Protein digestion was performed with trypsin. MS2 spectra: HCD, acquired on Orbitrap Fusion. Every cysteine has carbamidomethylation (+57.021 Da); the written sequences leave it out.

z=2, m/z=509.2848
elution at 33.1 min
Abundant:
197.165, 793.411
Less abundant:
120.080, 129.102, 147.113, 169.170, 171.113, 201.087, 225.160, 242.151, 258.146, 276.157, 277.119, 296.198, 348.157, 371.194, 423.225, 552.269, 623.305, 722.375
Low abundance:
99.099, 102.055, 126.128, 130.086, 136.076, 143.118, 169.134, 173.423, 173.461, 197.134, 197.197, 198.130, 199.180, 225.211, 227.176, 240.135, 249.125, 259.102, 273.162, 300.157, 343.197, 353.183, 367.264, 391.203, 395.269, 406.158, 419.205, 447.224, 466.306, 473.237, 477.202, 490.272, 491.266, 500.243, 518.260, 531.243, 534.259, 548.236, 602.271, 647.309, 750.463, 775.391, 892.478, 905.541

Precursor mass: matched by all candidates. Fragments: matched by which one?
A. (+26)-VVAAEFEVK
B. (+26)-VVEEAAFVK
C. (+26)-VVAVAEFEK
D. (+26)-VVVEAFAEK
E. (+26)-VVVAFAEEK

C, (+26)-VVAVAEFEK. Compare the matched b and y ions: 6 for A, 4 for B, 12 for C, 5 for D and 7 for E.

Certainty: high, 85%
Identified fragments: 147.113 is y1 | 276.157 is y2 | 423.225 is y3 | 552.269 is y4 | 623.305 is y5 | 722.375 is y6 | 793.411 is y7 | 892.478 is y8 | 225.160 is b2 | 296.198 is b3 | 395.269 is b4 | 466.306 is b5 | 129.102 is y1-H2O | 130.086 is y1-NH3 | 258.146 is y2-H2O | 534.259 is y4-H2O | 197.165 is a2 | 143.118 is int(VA-CO) | 171.113 is int(VA) | 201.087 is int(AE) | 242.151 is int(AVA) | 249.125 is int(EF-CO) | 277.119 is int(EF) | 300.157 is int(VAE) | 348.157 is int(AEF) | 371.194 is int(AVAE) | 447.224 is int(VAEF) | 477.202 is int(AEFE) | 102.055 is immonium E | 120.080 is immonium F